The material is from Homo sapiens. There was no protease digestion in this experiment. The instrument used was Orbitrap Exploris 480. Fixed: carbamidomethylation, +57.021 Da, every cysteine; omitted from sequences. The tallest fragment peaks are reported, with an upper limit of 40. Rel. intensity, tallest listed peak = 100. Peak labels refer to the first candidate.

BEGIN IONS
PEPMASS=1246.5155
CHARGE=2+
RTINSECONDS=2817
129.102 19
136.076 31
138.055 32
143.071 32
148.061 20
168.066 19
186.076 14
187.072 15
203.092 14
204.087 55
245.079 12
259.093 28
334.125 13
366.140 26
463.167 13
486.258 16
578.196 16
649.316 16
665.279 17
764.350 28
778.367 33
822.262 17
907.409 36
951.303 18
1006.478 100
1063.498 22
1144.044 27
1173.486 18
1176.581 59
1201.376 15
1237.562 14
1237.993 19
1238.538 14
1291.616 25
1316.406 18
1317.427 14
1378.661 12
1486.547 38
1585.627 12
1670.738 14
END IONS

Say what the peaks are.
136.076 -> immonium Y; 148.061 -> y1; 187.072 -> EG internal; 245.079 -> ED internal; 259.093 -> y2-H2O; 334.125 -> y3; 463.167 -> y4; 486.258 -> b4; 578.196 -> y5; 649.316 -> b5; 778.367 -> b6; 822.262 -> y7; 907.409 -> b7; 951.303 -> y8; 1006.478 -> b8; 1063.498 -> b9; 1176.581 -> b10; 1237.993 -> parent-NH3²⁺; 1291.616 -> b11; 1316.406 -> y11; 1378.661 -> b12; 1486.547 -> y13; 1585.627 -> y14; 1670.738 -> b14

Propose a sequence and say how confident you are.
* LEKDYEEVGIDSYEDEDEGEE (confidence 0.90)

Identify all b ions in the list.
b4, b5, b6, b7, b8, b9, b10, b11, b12 and b14.

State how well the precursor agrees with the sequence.
Since the calculated m/z is 1246.5034, the error works out to +9.7 ppm.